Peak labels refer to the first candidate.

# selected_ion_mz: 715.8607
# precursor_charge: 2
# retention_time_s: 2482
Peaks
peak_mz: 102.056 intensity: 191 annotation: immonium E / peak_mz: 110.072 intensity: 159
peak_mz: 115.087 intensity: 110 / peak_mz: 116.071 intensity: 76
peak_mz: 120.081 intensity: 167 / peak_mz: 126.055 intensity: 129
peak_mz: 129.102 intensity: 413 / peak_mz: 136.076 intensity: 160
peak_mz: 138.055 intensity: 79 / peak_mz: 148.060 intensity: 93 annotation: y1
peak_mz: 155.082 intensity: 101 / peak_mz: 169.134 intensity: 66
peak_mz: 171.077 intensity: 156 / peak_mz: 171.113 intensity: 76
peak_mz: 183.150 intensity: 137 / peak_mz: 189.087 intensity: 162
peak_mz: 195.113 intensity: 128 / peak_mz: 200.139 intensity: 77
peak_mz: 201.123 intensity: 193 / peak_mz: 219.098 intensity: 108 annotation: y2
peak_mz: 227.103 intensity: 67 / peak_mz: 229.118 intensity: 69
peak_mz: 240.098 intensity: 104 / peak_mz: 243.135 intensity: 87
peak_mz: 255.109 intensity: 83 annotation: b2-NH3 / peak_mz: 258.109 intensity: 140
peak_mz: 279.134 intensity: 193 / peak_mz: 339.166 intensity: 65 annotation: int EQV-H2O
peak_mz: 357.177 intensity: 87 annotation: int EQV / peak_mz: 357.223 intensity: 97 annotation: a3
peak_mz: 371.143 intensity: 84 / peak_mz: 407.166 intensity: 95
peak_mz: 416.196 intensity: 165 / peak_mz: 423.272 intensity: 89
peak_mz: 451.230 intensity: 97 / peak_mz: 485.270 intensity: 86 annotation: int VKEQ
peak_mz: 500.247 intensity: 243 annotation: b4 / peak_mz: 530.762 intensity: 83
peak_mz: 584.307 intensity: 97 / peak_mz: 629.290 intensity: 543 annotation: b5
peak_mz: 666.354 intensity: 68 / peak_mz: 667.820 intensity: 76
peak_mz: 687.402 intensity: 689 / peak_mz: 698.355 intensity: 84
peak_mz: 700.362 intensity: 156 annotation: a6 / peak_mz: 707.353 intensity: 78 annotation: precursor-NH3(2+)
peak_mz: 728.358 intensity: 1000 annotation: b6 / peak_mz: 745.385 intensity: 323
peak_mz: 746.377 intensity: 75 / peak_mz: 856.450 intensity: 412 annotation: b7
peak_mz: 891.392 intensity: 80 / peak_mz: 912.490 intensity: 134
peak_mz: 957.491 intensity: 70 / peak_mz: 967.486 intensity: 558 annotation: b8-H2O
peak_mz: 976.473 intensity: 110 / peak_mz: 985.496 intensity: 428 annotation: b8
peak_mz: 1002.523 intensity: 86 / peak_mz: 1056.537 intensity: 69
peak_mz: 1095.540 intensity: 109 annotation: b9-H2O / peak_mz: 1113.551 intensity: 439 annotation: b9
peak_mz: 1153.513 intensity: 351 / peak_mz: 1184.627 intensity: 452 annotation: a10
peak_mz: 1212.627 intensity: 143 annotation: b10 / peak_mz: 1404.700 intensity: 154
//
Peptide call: DRLDEVKEQVAE
Assignment confidence: 99%
Calculated monoisotopic mass: 1429.7049 Da
Mass error: +1.4 ppm
Matched intensity: 47%
Cleavages seen: 8 of 11
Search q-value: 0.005
Protein: Apolipoprotein E (APOE, P02649)
Position in protein: 245-256
Organism: Homo sapiens
Order taken from the database: D1-D4

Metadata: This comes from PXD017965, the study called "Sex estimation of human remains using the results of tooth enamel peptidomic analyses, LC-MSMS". Biological source: Homo sapiens. Sample details: material: tooth enamel (archaeological remains). Protease treatment was omitted before the peptides were measured. Instrument | Q Exactive.